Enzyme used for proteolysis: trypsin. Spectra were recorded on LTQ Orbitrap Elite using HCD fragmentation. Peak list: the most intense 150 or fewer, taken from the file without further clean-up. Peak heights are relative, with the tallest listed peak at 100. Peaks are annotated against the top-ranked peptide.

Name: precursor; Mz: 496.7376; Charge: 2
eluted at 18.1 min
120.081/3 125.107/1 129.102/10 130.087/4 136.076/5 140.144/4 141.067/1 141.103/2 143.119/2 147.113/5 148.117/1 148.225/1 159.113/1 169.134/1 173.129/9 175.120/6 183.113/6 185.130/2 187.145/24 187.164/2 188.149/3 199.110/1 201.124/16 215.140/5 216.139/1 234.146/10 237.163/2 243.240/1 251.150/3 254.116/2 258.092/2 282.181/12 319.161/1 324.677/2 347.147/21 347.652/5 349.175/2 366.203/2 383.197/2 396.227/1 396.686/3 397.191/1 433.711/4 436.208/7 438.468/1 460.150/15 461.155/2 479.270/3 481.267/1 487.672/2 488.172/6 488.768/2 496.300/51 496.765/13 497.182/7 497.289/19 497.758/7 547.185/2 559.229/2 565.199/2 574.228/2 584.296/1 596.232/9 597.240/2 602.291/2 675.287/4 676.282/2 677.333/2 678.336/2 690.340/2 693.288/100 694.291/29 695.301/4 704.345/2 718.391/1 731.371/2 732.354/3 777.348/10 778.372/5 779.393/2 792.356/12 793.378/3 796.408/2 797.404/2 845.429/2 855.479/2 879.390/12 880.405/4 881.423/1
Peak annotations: y1-H2O (129.102), y1-NH3 (130.087), y1 (147.113), y1 M+1 (148.117), a2 (173.129), b2-H2O (183.113), b2 (201.124), y2-H2O (216.139), y2 (234.146), PC[+57.0215] internal (258.092), b3-H2O (282.181), y6^2 (347.147), y6^2 M+1 (347.652), y3 (349.175), y7^2 (396.686), y7^2 M+1 (397.191), y4 (436.208), PC[+57.0215]SD internal (460.150), PC[+57.0215]SD internal M+1 (461.155), PC[+57.0215]SDS internal (547.185), y5 (596.232), y5 M+1 (597.240), y6-H2O (675.287), y6 (693.288), y6 M+1 (694.291), y7 (792.356), y8 (879.390)
Best candidate: LSVPC[+57.0215]SDSK
Estimated confidence: 0.99
Chemical formula: C40H69N11O16S
Theoretical neutral mass: 991.4644 Da
Mass error: -3.8 ppm
Explained intensity: 54%
Backbone bonds with an ion: 8 of 8
Order not fixed by the main ion series: none